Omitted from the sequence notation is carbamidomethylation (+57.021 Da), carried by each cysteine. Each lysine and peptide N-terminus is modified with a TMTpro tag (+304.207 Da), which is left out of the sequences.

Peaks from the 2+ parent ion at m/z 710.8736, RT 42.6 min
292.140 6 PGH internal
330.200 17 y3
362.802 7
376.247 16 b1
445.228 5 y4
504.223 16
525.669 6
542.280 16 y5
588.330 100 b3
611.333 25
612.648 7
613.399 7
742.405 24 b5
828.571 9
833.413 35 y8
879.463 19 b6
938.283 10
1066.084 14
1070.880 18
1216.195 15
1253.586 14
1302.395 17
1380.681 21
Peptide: APDPGHPDPLT
Certainty: high, 99%
Other candidates: none
Mods: only the fixed ones
Elemental formula: C57[13C]7H98N14[15N]2O20
Precursor mass error: +0.5 ppm
Bond coverage: 6 of 10
Source protein: F-BAR and double SH3 domains protein 1 (FCHSD1, Q86WN1)
Protein positions: 680-690
Species: Homo sapiens
Residues whose order the peaks leave open: P2-D3, P4-G5, P9-T11

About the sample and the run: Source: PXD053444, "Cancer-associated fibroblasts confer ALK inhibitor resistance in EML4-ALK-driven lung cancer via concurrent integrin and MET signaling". The analysed material came from Homo sapiens. Enzyme: trypsin. The measurements were made on Q Exactive.